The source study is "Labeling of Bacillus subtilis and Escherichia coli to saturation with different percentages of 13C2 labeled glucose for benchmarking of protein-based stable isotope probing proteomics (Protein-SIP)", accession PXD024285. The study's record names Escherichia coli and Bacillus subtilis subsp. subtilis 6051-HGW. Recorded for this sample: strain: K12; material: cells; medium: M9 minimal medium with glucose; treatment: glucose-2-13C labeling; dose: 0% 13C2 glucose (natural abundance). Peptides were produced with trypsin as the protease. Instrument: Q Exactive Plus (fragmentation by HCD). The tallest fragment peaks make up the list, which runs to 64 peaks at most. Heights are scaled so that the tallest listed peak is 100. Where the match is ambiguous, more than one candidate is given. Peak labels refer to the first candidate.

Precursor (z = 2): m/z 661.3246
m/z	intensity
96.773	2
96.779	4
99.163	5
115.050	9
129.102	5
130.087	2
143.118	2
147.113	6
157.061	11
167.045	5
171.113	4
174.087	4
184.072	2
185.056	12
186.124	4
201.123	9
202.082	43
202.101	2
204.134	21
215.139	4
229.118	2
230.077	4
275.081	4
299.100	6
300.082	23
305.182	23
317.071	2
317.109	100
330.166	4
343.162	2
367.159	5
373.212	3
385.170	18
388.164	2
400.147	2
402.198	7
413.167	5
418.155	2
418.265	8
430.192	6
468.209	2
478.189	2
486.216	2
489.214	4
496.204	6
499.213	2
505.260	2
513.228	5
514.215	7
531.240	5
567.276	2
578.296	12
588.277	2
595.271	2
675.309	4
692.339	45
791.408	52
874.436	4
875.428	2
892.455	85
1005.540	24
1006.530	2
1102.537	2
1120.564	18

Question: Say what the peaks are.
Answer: 147.113 = y1; 204.134 = y2; 305.182 = y3; 418.265 = y4; 578.296 = y5; 692.339 = y6; 791.408 = y7; 892.455 = y8; 1005.540 = y9; 1120.564 = y10; 202.082 = b2; 317.109 = b3; 430.192 = b4; 531.240 = b5; 129.102 = y1-H2O; 130.087 = y1-NH3; 186.124 = y2-H2O; 675.309 = y6-NH3; 874.436 = y8-H2O; 875.428 = y8-NH3; 184.072 = b2-H2O; 185.056 = b2-NH3; 299.100 = b3-H2O; 300.082 = b3-NH3; 413.167 = b4-NH3; 513.228 = b5-H2O; 514.215 = b5-NH3; 174.087 = a2; 402.198 = a4; 201.123 = internal-TV; 215.139 = internal-LT; 229.118 = internal-DL; 230.077 = internal-ND; 275.081 = internal-NC[Carbamidomethyl]; 330.166 = internal-DLT; 343.162 = internal-NDL; 388.164 = internal-NC[Carbamidomethyl]L; 489.214 = internal-NC[Carbamidomethyl]LT

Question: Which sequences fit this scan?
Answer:
1. SNDLTVNC[Carbamidomethyl]LTGK, probability 99%

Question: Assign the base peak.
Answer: The ion b3 accounts for m/z 317.109: the first 3 residues (SND), charge 1+.

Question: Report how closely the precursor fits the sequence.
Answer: The m/z should be 661.3245 in theory, so the error is +0.2 ppm.

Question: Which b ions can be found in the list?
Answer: b2, b3, b4 and b5.

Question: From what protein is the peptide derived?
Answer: Large ribosomal subunit assembly factor BipA (bipA, P0A3B3, Escherichia coli), residues 530 to 541.